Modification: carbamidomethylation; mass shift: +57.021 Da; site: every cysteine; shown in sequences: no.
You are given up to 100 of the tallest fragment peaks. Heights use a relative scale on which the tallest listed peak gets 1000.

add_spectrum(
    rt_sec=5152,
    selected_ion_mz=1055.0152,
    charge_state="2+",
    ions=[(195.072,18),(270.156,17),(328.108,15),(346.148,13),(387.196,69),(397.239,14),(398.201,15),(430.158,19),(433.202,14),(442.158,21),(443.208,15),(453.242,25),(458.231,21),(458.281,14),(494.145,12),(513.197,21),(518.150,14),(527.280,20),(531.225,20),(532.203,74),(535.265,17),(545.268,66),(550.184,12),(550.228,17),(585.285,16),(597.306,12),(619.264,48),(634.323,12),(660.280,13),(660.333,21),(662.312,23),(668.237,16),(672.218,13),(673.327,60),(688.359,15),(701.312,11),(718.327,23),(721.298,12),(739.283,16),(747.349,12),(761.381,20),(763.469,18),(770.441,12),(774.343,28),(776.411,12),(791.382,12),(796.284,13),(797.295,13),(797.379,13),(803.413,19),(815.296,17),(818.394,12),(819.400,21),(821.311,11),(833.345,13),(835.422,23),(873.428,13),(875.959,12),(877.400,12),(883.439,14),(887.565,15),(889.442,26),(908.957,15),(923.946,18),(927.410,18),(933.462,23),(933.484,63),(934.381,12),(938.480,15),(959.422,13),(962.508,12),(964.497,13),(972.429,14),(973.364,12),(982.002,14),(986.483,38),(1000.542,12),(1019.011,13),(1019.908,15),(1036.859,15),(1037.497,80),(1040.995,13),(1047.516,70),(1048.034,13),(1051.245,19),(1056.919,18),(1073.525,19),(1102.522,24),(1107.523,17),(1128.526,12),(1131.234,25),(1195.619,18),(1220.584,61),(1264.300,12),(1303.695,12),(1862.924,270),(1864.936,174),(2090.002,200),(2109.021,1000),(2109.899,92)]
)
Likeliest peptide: QTDFGLQVFSEAIQSAPDR (confidence 99%)
Chemical formula: C92H141N25O32; Precursor error: -0.8 ppm; Backbone bonds with an ion: 9 of 18; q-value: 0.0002; Observed mass: 2108.016 Da; Order not shown by the fragments: Q1-L6, E11-I13, P17-R19
Peak annotations:
328.108 b(3)-17
387.196 y(3)
458.231 y(4)
531.225 b(5)-18
532.203 b(5)-17
545.268 y(5)
660.333 y(12)(2+)
662.312 b(6)
673.327 y(6)
889.442 b(8)
986.483 y(9)
1073.525 y(10)
1220.584 y(11)
1862.924 y(17)-17
2109.021 precursor

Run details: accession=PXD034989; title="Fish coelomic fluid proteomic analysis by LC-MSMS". The sample was digested using trypsin. Run on timsTOF Pro.